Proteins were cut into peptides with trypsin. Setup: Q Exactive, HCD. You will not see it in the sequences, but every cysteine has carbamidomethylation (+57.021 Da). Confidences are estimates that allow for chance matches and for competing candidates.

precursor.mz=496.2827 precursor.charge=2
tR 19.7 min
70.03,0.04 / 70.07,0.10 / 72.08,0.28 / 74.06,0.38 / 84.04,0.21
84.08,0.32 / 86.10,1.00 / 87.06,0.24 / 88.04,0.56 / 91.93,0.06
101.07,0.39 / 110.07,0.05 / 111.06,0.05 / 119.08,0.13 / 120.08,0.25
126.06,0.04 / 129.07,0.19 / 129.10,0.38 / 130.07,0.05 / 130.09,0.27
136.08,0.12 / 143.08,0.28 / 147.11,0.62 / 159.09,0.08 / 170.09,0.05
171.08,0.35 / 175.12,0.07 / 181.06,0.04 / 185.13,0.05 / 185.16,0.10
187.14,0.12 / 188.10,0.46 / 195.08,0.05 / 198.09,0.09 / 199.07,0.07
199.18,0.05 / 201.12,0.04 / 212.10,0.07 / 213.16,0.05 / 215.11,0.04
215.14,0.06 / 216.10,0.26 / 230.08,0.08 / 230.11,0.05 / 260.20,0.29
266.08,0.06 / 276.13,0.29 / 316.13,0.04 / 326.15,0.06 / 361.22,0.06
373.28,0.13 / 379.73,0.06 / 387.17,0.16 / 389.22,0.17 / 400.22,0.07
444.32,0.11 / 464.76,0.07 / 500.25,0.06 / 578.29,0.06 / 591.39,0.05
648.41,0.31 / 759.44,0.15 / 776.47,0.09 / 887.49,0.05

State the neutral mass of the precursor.
M = (m/z − 1.00728) × 2 = 990.551 Da.

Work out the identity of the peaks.
86.10 (Imm-L/I) | 147.11 (y1) | 188.10 (a2) | 101.07 (Imm-Q) | 74.06 (Imm-T) | 129.10 (y1-18) | 84.08 (Imm-K-17) | 648.41 (y6) | 260.20 (y2) | 276.13 (internal GFA) | 130.09 (y1-17) | 216.10 (b2) | 120.08 (Imm-F) | 87.06 (a1) | 84.04 (Imm-Q-17) | 389.22 (internal GFAL) | 759.44 (y7-17) | 373.28 (y3) | 444.32 (y4) | 198.09 (b2-18) | 776.47 (y7) | 199.07 (b2-17) | 212.10 (internal TQ-18) | 326.15 (b3-18) | 185.13 (internal AL) | 230.11 (internal TQ) | 591.39 (y5)

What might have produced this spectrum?
NTQGFALIK
Assignment confidence: confident

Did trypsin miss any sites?
None were missed.

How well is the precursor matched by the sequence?
Compared with the calculated m/z (496.2822), the error amounts to +1.0 ppm.